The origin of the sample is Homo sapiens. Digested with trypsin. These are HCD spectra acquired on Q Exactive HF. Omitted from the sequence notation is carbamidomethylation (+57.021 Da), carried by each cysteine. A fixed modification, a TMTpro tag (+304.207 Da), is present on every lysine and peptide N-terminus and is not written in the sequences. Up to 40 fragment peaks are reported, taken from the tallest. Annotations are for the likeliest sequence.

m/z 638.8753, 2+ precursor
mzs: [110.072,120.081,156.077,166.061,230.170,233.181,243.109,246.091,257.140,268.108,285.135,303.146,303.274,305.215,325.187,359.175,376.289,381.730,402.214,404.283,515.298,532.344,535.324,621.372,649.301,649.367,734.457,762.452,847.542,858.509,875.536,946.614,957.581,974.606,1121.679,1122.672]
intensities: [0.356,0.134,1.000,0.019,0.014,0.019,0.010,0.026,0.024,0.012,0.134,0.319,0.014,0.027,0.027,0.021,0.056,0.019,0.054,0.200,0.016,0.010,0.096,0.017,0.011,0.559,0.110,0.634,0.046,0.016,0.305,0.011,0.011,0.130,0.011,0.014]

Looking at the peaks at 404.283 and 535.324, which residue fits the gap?
That is a gap of 131.041, so it matches methionine (M) (residue mass 131.040).

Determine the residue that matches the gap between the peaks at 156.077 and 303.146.
Subtraction gives 147.069, which matches the residue mass of phenylalanine (F) (147.068).

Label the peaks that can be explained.
156.077: y1+, 762.452: b4+, 649.367: b3+, 110.072: immonium H, 303.146: y2+, 875.536: b5+, 404.283: b1+, 285.135: y2-H2O+, 120.081: immonium F, 974.606: b6+, 734.457: a4+, 535.324: b2+, 376.289: a1+, 402.214: y3+, 847.542: a5+, 305.215: cleaved tag, 246.091: int(MN), 359.175: int(MNL), 621.372: a3+, 858.509: b5-NH3+, 515.298: y4+, 1121.679: b7+, 946.614: a6+, 957.581: b6-NH3+

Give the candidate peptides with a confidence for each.
VMNLIVFH
Conf.: firm, 99%

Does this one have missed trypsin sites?
No.